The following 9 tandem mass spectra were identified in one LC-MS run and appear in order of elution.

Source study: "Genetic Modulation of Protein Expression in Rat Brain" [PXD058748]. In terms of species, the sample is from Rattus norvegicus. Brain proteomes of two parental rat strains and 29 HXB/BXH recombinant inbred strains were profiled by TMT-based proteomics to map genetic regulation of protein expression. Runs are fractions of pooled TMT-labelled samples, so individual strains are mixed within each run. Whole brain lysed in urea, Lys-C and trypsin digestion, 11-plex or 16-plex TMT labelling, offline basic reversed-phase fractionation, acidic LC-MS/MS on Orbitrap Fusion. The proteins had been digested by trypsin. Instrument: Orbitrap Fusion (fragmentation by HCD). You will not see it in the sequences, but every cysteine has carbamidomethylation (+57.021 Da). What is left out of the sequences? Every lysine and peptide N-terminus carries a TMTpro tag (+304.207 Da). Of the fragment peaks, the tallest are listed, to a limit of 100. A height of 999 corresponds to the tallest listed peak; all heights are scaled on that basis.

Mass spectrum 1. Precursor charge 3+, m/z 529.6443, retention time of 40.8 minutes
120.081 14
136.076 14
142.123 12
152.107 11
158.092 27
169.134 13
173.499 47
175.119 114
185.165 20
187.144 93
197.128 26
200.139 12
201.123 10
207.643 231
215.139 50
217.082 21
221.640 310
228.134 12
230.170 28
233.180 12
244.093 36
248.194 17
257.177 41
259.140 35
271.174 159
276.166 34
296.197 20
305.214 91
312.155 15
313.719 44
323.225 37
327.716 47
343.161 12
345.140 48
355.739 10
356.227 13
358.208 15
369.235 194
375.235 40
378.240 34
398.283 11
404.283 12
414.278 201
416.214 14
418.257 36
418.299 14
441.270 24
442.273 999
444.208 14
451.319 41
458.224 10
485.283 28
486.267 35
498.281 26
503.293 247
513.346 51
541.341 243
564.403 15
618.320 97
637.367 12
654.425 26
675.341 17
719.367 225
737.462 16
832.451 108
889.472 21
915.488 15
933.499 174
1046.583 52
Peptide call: HVLTLTDQVTR
Chance of being right: 99%
Close rivals: nothing close
Calculated monoisotopic mass: 1585.9112 Da
Precursor error: -0.1 ppm
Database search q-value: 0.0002
Order not fixed by the main ion series: none
Ion assignments:
- 158.092: y1-NH3
- 175.119: y1
- 187.144: int. LT-CO
- 197.128: int. LT-H2O
- 200.139: int. QV-CO
- 201.123: int. VT
- 215.139: int. LT
- 217.082: int. TD
- 221.640: b1++
- 228.134: int. QV
- 244.093: int. DQ
- 259.140: y2-NH3
- 271.174: b2++
- 276.166: y2
- 305.214: intact tag
- 327.716: b3++
- 343.161: int. DQV
- 345.140: int. TDQ
- 358.208: y3-NH3
- 369.235: b4-H2O++
- 375.235: y3
- 378.240: b4++
- 414.278: a1
- 442.273: b1
- 444.208: int. TDQV
- 458.224: int. LTDQ
- 485.283: y4-H2O
- 486.267: y4-NH3
- 503.293: y4
- 513.346: a2
- 541.341: b2
- 618.320: y5
- 654.425: b3
- 719.367: y6
- 737.462: b4-H2O
- 832.451: y7
- 915.488: y8-H2O
- 933.499: y8
- 1046.583: y9

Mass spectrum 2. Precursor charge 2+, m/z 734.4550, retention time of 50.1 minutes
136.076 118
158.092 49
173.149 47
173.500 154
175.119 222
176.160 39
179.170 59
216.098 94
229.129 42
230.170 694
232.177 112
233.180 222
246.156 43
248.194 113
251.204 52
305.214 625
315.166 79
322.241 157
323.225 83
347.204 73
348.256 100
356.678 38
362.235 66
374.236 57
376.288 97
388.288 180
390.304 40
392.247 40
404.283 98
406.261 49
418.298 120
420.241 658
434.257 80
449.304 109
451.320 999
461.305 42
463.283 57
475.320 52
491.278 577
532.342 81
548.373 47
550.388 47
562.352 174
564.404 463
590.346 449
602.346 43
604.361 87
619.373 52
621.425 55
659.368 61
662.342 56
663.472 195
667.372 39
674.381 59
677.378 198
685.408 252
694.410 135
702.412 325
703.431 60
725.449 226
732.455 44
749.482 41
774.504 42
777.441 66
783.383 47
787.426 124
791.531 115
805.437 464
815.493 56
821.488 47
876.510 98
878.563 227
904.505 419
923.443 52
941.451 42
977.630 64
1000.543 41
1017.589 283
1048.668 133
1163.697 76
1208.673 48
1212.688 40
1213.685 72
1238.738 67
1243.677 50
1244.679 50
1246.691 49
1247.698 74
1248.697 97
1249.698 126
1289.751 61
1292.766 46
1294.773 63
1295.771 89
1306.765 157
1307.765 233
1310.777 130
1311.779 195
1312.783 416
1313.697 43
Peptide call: DAVSQVLK
Chance of being right: 99%
Close rivals: nothing close
Calculated monoisotopic mass: 1466.8954 Da
Precursor error: +0.0 ppm
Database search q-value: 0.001
Order not fixed by the main ion series: none
Ion assignments:
- 216.098: int. SQ
- 305.214: intact tag
- 315.166: int. VSQ
- 392.247: a1
- 420.241: b1
- 451.320: y1
- 463.283: a2
- 491.278: b2
- 562.352: a3
- 564.404: y2
- 590.346: b3
- 659.368: b4-H2O
- 663.472: y3
- 677.378: b4
- 725.449: precursor-H2O++
- 774.504: y4-NH3
- 777.441: a5
- 787.426: b5-H2O
- 791.531: y4
- 805.437: b5
- 876.510: a6
- 878.563: y5
- 904.505: b6
- 977.630: y6
- 1017.589: b7
- 1048.668: y7

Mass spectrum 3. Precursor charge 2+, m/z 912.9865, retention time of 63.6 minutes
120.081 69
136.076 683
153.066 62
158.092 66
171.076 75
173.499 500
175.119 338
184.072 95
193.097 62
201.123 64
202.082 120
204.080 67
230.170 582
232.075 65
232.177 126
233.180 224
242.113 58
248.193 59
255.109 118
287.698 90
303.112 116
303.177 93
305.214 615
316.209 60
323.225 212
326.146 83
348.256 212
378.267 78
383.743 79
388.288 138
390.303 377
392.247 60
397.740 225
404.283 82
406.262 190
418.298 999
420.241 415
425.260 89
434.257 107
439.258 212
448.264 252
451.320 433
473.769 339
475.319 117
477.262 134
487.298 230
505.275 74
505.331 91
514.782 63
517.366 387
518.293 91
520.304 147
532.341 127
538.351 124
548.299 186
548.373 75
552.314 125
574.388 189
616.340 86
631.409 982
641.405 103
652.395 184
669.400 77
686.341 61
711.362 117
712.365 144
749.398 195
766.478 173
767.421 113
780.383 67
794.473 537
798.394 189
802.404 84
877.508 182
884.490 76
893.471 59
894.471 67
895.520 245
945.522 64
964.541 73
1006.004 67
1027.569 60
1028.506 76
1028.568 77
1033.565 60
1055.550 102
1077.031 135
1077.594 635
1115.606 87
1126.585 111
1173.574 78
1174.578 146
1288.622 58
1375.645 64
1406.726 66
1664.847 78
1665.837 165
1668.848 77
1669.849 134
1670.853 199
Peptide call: DGAYSLFDNSK
Chance of being right: 99%
Close rivals: nothing close
Calculated monoisotopic mass: 1823.9551 Da
Precursor error: +1.8 ppm
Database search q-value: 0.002
Order not fixed by the main ion series: L6-F7
Ion assignments:
- 120.081: Imm-F
- 136.076: Imm-Y
- 305.214: intact tag
- 392.247: a1
- 420.241: b1
- 451.320: y1
- 477.262: b2
- 520.304: a3
- 538.351: y2
- 548.299: b3
- 652.395: y3
- 711.362: b4
- 767.421: y4
- 780.383: b5-H2O
- 798.394: b5
- 893.471: b6-H2O
- 894.471: b6-H2O M+1
- 1027.569: y6
- 1028.568: y6 M+1
- 1173.574: b8

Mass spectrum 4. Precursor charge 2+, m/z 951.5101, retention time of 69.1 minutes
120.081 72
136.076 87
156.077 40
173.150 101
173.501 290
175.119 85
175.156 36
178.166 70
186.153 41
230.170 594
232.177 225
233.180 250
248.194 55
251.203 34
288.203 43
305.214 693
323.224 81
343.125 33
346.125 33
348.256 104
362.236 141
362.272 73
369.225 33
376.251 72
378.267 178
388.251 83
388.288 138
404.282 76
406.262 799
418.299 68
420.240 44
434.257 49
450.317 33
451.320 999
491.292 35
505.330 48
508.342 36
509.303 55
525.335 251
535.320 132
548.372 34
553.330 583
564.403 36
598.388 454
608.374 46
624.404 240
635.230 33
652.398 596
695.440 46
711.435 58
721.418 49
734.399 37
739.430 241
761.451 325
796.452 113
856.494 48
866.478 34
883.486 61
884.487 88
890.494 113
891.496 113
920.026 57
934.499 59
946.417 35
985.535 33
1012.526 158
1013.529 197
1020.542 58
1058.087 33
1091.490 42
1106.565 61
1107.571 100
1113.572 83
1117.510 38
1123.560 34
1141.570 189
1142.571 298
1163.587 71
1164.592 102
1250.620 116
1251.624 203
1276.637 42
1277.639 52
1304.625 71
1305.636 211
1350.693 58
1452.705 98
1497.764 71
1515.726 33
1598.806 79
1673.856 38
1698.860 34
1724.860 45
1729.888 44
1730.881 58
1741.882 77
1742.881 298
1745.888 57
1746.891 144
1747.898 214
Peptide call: TFVSGSEEYFK
Chance of being right: 99%
Close rivals: nothing close
Calculated monoisotopic mass: 1901.0068 Da
Precursor error: -0.6 ppm
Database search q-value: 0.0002
Order not fixed by the main ion series: none
Ion assignments:
- 120.081: Imm-F
- 136.076: Imm-Y
- 305.214: intact tag
- 346.125: int. SEE
- 378.267: a1
- 406.262: b1
- 451.320: y1
- 525.335: a2
- 535.320: b2-H2O
- 553.330: b2
- 598.388: y2
- 624.404: a3
- 652.398: b3
- 711.435: a4
- 721.418: b4-H2O
- 739.430: b4
- 761.451: y3
- 796.452: b5
- 883.486: b6
- 890.494: y4
- 891.496: y4 M+1
- 1012.526: b7
- 1013.529: b7 M+1
- 1106.565: y6
- 1113.572: a8
- 1123.560: b8-H2O
- 1141.570: b8
- 1163.587: y7
- 1164.592: y7 M+1
- 1250.620: y8
- 1276.637: a9
- 1277.639: a9 M+1
- 1304.625: b9

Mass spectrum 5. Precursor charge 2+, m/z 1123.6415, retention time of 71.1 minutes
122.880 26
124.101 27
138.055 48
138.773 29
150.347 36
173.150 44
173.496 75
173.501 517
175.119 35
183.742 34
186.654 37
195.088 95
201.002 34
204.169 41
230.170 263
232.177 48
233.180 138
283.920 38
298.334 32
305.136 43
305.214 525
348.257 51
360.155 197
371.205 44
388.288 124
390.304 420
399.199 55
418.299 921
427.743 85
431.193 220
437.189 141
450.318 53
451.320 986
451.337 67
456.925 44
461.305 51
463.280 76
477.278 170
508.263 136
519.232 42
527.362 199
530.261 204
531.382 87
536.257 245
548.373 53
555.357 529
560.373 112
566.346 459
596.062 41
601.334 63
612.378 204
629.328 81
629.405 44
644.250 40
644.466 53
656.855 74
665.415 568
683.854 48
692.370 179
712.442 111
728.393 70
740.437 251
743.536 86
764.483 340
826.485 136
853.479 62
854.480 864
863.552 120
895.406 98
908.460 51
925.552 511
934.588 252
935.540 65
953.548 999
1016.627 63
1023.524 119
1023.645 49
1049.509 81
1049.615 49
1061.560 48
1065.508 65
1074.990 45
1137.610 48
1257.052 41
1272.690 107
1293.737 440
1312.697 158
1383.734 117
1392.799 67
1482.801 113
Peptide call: IHGQNVPFDAVVVDK
Chance of being right: 99%
Close rivals: nothing close
Calculated monoisotopic mass: 2245.2716 Da
Precursor error: -1.4 ppm
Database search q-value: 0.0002
Order not fixed by the main ion series: P7-F8
Ion assignments:
- 195.088: int. HG
- 305.214: intact tag
- 360.155: int. PFD
- 390.304: a1
- 399.199: int. GQNV
- 418.299: b1
- 431.193: int. PFDA
- 437.189: int. HGQN
- 451.320: y1
- 527.362: a2
- 530.261: int. PFDAV
- 555.357: b2
- 566.346: y2
- 612.378: b3
- 629.328: int. PFDAVV
- 656.855: b9++
- 665.415: y3
- 683.854: b10-NH3++
- 692.370: b10++
- 712.442: a4
- 740.437: b4
- 764.483: y4
- 826.485: a5
- 854.480: b5
- 863.552: y5
- 925.552: a6
- 934.588: y6
- 935.540: b6-H2O
- 953.548: b6
- 1049.615: y7
- 1293.737: y9
- 1312.697: b9
- 1383.734: b10
- 1392.799: y10
- 1482.801: b11

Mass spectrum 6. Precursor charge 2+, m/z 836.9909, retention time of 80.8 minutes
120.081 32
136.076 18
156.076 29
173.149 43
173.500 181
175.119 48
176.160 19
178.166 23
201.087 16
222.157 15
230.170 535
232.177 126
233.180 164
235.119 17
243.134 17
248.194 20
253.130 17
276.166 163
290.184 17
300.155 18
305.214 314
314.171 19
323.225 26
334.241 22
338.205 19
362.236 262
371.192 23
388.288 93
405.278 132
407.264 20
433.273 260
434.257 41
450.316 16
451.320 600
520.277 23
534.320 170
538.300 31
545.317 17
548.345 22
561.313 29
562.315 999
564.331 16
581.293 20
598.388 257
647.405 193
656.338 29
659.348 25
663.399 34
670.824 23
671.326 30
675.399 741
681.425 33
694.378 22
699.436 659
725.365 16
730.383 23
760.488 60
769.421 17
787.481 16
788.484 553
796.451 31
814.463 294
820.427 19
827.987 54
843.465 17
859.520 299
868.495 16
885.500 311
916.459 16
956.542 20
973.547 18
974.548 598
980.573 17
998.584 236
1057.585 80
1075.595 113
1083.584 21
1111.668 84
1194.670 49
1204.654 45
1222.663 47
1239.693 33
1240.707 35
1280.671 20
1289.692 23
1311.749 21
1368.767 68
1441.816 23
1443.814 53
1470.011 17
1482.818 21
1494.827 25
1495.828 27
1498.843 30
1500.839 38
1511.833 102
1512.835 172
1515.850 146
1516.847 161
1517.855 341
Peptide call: GAEILADTFK
Chance of being right: 99%
Close rivals: nothing close
Calculated monoisotopic mass: 1671.9693 Da
Precursor error: -1.2 ppm
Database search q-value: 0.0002
Order not fixed by the main ion series: none
Ion assignments:
- 120.081: Imm-F
- 201.087: int. AE
- 243.134: int. EI
- 300.155: int. LAD
- 305.214: intact tag
- 314.171: int. AEI
- 334.241: a1
- 362.236: b1
- 405.278: a2
- 433.273: b2
- 451.320: y1
- 534.320: a3
- 562.315: b3
- 598.388: y2
- 647.405: a4
- 675.399: b4
- 681.425: y3-H2O
- 699.436: y3
- 760.488: a5
- 788.484: b5
- 796.451: y4-H2O
- 814.463: y4
- 827.987: precursor-H2O++
- 859.520: b6
- 885.500: y5
- 956.542: b7-H2O
- 974.548: b7
- 980.573: y6-H2O
- 998.584: y6
- 1057.585: b8-H2O
- 1075.595: b8
- 1111.668: y7
- 1194.670: a9
- 1204.654: b9-H2O
- 1222.663: b9
- 1240.707: y8
- 1311.749: y9

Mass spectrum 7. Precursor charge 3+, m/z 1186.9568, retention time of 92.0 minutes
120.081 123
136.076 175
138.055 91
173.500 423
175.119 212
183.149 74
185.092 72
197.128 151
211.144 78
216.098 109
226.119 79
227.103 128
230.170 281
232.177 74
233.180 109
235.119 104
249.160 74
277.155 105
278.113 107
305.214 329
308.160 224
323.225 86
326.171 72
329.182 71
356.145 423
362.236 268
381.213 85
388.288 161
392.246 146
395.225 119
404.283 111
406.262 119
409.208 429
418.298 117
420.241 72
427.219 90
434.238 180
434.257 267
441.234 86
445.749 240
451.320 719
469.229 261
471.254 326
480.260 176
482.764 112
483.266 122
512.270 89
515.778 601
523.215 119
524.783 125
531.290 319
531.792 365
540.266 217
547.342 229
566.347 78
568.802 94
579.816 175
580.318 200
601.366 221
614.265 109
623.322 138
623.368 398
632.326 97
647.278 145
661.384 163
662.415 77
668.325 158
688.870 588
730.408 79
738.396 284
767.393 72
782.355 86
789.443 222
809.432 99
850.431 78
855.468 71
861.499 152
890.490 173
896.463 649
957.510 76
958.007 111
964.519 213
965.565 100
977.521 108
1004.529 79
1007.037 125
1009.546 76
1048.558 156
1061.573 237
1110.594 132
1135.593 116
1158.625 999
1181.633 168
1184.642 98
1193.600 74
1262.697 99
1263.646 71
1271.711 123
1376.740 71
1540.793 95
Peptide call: ELNQTSASQLYLLSSYNALPPPHEALLER
Chance of being right: 99%
Close rivals: nothing close
Calculated monoisotopic mass: 3557.8691 Da
Precursor error: -5.8 ppm
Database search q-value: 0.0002
Order not fixed by the main ion series: Y11-A18, A25-E28
Ion assignments:
- 136.076: Imm-Y
- 175.119: y1
- 305.214: intact tag
- 329.182: int. SQL
- 406.262: a1
- 434.238: y7++
- 434.257: b1
- 482.764: y8++
- 483.266: y8++ M+1
- 531.290: y9++
- 531.792: y9++ M+1
- 547.342: b2
- 579.816: y10++
- 580.318: y10++ M+1
- 601.366: y5
- 661.384: b3
- 730.408: y6
- 789.443: b4
- 890.490: b5
- 964.519: y8
- 977.521: b6
- 1048.558: b7
- 1061.573: y9
- 1135.593: b8
- 1158.625: y10
- 1263.646: b9
- 1271.711: y11
- 1376.740: b10

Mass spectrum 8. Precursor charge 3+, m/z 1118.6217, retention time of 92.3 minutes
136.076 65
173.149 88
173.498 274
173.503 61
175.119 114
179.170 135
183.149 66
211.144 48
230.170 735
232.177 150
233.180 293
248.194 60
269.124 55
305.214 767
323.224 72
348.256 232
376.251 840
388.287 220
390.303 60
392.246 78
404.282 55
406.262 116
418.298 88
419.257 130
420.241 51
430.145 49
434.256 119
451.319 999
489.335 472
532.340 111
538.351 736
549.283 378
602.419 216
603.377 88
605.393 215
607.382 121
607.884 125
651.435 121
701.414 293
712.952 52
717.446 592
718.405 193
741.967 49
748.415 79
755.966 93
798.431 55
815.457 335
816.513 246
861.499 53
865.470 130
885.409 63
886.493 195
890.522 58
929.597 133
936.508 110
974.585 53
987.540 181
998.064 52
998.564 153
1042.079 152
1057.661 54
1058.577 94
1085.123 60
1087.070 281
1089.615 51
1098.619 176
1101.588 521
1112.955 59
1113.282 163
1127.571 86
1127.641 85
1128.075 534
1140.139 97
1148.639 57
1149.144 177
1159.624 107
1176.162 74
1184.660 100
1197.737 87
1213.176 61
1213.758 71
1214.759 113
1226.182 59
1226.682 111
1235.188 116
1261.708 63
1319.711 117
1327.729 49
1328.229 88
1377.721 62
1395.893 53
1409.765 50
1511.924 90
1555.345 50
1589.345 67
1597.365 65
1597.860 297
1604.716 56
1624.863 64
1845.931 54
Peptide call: ALLDVLQRPLSPGNSESLTATANYSK
Chance of being right: 99%
Close rivals: nothing close
Calculated monoisotopic mass: 3352.8488 Da
Precursor error: -1.6 ppm
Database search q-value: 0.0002
Order not fixed by the main ion series: P9-S11, P12-E16, S17-L18
Ion assignments:
- 136.076: Imm-Y
- 269.124: int. PGN
- 305.214: intact tag
- 348.256: a1
- 376.251: b1
- 451.319: y1
- 489.335: b2
- 538.351: y2
- 602.419: b3
- 607.382: b8++
- 607.884: b8++ M+1
- 701.414: y3
- 717.446: b4
- 755.966: b11++
- 798.431: y4-NH3
- 815.457: y4
- 816.513: b5
- 886.493: y5
- 929.597: b6
- 987.540: y6
- 998.064: b16++
- 1057.661: b7
- 1058.577: y7
- 1089.615: b18-NH3++
- 1112.955: precursor-NH3+++
- 1113.282: precursor-NH3+++ M+1
- 1140.139: b19-NH3++
- 1148.639: b19++
- 1159.624: y8
- 1213.758: b8
- 1226.182: b21-NH3++
- 1226.682: b21-NH3++ M+1

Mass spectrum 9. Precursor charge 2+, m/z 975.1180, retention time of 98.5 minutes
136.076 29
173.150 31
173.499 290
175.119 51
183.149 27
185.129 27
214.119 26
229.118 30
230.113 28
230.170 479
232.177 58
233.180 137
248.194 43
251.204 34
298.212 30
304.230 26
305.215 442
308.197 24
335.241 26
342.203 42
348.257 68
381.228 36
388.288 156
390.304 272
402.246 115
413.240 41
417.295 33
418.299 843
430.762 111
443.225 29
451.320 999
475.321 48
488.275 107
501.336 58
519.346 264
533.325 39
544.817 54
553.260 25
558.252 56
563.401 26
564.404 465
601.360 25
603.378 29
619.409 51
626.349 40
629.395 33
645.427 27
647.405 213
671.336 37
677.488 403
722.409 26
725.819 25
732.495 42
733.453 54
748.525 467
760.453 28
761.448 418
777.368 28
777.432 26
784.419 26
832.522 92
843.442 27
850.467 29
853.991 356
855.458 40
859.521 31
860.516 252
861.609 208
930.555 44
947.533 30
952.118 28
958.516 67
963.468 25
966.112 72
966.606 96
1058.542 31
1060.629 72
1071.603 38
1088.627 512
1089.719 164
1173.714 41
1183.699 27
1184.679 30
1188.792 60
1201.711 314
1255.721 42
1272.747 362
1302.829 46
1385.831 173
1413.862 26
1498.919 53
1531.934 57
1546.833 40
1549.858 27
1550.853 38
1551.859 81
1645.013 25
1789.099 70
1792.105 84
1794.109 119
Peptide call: LTQNVDLLALLK
Chance of being right: 99%
Close rivals: nothing close
Calculated monoisotopic mass: 1948.2218 Da
Precursor error: -0.2 ppm
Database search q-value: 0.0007
Order not fixed by the main ion series: D6-L7
Ion assignments:
- 185.129: int. LA
- 214.119: int. NV
- 229.118: int. DL
- 230.113: int. TQ
- 298.212: int. LLA
- 305.215: intact tag
- 342.203: int. DLL
- 390.304: a1
- 413.240: int. DLLA
- 418.299: b1
- 443.225: int. TQNV
- 451.320: y1
- 501.336: b2-H2O
- 519.346: b2
- 564.404: y2
- 619.409: a3
- 629.395: b3-H2O
- 647.405: b3
- 677.488: y3
- 733.453: a4
- 748.525: y4
- 761.448: b4
- 832.522: a5
- 860.516: b5
- 861.609: y5
- 958.516: b6-NH3
- 966.112: precursor-H2O++
- 966.606: precursor-NH3++
- 1060.629: a7
- 1071.603: b7-NH3
- 1088.627: b7
- 1089.719: y7
- 1173.714: a8
- 1183.699: b8-H2O
- 1184.679: b8-NH3
- 1188.792: y8
- 1201.711: b8
- 1255.721: b9-NH3
- 1272.747: b9
- 1302.829: y9
- 1385.831: b10
- 1413.862: y10-NH3
- 1498.919: b11
- 1531.934: y11